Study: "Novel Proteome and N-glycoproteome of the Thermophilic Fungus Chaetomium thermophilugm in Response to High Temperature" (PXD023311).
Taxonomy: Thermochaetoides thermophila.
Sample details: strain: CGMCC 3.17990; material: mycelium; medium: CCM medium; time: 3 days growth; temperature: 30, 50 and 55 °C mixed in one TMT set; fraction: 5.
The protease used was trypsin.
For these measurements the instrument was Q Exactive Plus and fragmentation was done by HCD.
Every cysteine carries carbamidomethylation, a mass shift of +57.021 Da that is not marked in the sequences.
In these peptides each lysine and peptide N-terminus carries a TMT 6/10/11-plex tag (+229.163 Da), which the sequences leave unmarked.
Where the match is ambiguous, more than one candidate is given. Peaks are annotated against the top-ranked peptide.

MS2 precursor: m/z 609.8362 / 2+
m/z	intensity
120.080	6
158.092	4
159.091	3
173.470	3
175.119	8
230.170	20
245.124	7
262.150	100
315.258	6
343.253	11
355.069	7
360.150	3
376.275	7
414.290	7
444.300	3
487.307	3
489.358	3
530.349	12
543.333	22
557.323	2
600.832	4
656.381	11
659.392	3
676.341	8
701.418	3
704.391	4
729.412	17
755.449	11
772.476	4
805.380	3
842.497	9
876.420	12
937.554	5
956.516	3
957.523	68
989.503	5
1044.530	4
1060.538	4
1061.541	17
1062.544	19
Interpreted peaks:
y1 +R: 175.119
y2 +S: 262.150
y5 +WLD: 676.341
y6 +E: 805.380
y7 +A: 876.420
b1 +L: 343.253
b2 +A: 414.290
b3 +E: 543.333
b4 +W: 729.412
b5 +L: 842.497
b6 +D: 957.523
y1-NH3: 158.092
y2-NH3: 245.124
y3-NH3: 360.150
a1: 315.258
a4: 701.418
precursor-H2O++: 600.832
imm. W: 159.091
cleaved tag: 230.170
Proposed peptides: {"LAEWLDSR": 0.99}
Formula: C52[13C]4H88N13[15N]O16; Calculated mass: 1217.6607 Da; Matched intensity: 70%; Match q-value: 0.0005; Protein: Importin N-terminal domain-containing protein (CTHT_0036850, G0S7M4); Residues: 414-421; Residues whose order the peaks leave open: none